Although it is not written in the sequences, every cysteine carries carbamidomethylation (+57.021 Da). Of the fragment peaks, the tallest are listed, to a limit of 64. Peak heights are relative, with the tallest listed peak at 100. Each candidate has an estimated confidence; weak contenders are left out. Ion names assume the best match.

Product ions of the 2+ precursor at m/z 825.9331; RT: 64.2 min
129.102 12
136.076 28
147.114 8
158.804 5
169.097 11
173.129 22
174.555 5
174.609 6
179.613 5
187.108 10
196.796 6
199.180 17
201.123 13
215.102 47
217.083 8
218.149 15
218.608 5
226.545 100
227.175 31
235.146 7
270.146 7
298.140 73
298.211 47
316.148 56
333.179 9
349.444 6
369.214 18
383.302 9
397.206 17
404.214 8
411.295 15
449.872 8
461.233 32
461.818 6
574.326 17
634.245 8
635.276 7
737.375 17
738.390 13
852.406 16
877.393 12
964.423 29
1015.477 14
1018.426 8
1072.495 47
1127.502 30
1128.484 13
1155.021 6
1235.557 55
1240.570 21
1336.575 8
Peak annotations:
147.114,y1 +K
877.393,y9
964.423,y10 +S
1127.502,y11 +Y
1240.570,y12 +L
227.175,b2 +IL
298.211,b3 +A
411.295,b4 +I
129.102,y1-H2O
199.180,a2
383.302,a4
136.076,immonium Y
Likeliest peptide: ILAILYSGGSAAEEEK
P(correct): 90%
Other possibilities: -
Theoretical neutral mass: 1649.8512 Da
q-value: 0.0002
From protein: Formate dehydrogenase (FOMPIDRAFT_1039841, S8G416)
Measured neutral mass: 1649.852 Da
Order not fixed by the main ion series: G8-E15
Probable second peptide in the scan: VDTVYGYDYLGADAK (2+), giving b2 215.102, y2 218.149, b3 316.148, y3 333.179, y4 404.214, y5 461.233, y8 852.406, y9 1015.477, y10 1072.495, y11 1235.557

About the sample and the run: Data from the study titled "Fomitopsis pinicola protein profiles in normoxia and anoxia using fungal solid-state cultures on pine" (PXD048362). The sample was obtained from Fomitopsis pinicola. Digested with trypsin. Mass spectrometer: Orbitrap Exploris 480.